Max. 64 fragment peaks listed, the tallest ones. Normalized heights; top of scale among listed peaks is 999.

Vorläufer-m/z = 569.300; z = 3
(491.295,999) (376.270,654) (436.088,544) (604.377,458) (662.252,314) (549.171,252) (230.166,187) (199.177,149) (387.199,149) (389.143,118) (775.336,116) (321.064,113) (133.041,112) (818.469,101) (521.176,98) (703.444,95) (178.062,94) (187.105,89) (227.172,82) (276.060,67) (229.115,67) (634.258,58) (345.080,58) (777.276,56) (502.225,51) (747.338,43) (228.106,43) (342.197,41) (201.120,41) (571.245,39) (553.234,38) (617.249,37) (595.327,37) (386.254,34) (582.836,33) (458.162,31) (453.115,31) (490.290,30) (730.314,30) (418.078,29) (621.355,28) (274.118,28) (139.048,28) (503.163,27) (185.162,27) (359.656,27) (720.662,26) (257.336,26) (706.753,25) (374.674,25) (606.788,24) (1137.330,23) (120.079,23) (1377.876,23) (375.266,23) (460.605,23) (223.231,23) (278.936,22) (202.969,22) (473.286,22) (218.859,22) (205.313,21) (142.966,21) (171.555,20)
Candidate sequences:
  LIC(cam)C(cam)DILDVLDK(tmt): 99%
Modifications: carbamidomethylation on C3, carbamidomethylation on C4 and a TMT 6/10/11-plex tag on K12
Chemical formula: C71[13C]4H129N16[15N]O23S2
Cleavages seen: 9 of 11
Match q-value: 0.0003
Observed mass: 1704.878 Da
What each peak is: y2 = 491.295 | y1 = 376.270 | internal C(cam)C(cam)D = 436.088 | y3 = 604.377 | b5 = 662.252 | internal IC(cam)C(cam)D = 549.171 | intact tag = 230.166 | a2 = 199.177 | b3 = 387.199 | internal C(cam)DI = 389.143 | b6 = 775.336 | internal C(cam)C(cam) = 321.064 | Imm-C(cam) = 133.041 | y5 = 818.469 | y4 = 703.444 | b2 = 227.172 | internal C(cam)D = 276.060 | internal DI = 229.115 | a5 = 634.258 | internal C(cam)DIL = 502.225 | a6 = 747.338 | internal DIL = 342.197 | internal DI-CO = 201.120 | internal IC(cam) = 274.118 | y2-H2O = 473.286

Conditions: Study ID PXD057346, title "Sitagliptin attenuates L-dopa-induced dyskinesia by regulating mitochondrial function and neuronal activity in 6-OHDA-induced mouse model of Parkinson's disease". Sample origin: Mus musculus. The study tests whether sitagliptin, an antidiabetic drug, reduces L-dopa-induced dyskinesia in a mouse model of Parkinson's disease made by unilateral 6-OHDA lesion. Lesioned mice received L-dopa with vehicle or with sitagliptin for 11 days, and striatal proteomes were compared by TMT 11-plex labelling with high-pH fractionation. Conditions of this sample: run type: fraction series; material: striatum; mixed conditions: vehicle + L-dopa and sitagliptin + L-dopa; fraction: fraction 01. Proteins were subjected to digestion with trypsin. Instrument and fragmentation method: Orbitrap Exploris 240, HCD.